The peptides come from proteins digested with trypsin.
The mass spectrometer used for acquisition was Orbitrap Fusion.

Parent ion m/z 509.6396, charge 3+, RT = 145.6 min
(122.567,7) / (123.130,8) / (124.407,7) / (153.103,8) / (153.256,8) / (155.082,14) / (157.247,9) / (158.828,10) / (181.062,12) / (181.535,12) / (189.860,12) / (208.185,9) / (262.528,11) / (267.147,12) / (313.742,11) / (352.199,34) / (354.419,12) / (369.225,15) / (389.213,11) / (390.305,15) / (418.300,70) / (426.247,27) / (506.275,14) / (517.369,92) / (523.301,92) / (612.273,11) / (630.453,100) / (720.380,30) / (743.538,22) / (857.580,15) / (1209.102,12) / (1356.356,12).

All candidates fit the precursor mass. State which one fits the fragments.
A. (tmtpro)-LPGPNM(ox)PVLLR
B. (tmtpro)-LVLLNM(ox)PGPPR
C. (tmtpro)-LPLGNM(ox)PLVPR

Choice B ((tmtpro)-LVLLNM(ox)PGPPR). The matched b and y ions number 1 for A, 8 for B and 1 for C.

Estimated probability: 99%
Fragment ions: 369.225 (y3 +PPR) | 426.247 (y4 +G) | 523.301 (y5 +P) | 418.300 (b1 +(tmtpro)-L) | 517.369 (b2 +V) | 630.453 (b3 +L) | 743.538 (b4 +L) | 857.580 (b5 +N) | 352.199 (y3-17) | 506.275 (y5-17) | 720.380 (y7-64) | 390.305 (a1) | 155.082 (internal-PG)